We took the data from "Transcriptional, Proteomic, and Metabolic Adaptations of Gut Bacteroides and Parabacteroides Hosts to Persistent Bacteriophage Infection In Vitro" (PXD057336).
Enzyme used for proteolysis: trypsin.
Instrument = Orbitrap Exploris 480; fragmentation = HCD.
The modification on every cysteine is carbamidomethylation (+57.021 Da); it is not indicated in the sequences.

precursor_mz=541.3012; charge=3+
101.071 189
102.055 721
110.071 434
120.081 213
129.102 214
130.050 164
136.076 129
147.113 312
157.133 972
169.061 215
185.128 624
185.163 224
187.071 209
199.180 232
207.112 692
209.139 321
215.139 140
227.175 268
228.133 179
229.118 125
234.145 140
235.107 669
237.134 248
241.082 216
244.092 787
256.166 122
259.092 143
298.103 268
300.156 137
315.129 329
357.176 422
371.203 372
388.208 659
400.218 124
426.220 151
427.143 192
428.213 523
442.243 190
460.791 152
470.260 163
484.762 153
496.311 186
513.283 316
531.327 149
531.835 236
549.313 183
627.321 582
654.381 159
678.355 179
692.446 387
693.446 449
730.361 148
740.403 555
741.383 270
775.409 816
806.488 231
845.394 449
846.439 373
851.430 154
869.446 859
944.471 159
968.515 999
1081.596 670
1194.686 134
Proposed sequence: LADQIIVELNAAHSK
Posterior probability: 99%
Close rivals: none
Modifications: none | Elemental formula: C71H120N20O23 | Precursor error: -1.1 ppm | Intensity explained: 50% | Backbone bonds with an ion: 13 of 14 | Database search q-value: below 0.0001 | Order not fixed by the main ion series: L1-A2
Annotation:
  101.071 immonium Q
  102.055 immonium E
  110.071 immonium H
  129.102 y1-H2O
  147.113 y1
  157.133 a2
  185.128 b2
  234.145 y2
  300.156 b3
  315.129 internal-ADQ
  357.176 internal-DQI
  371.203 y3
  400.218 a4
  426.220 y8-H2O++
  428.213 b4
  442.243 y4
  470.260 internal-DQII
  484.762 y9++
  513.283 y5
  627.321 y6
  654.381 b6
  740.403 y7
  851.430 y8-H2O
  869.446 y8
  968.515 y9
  1081.596 y10
  1194.686 y11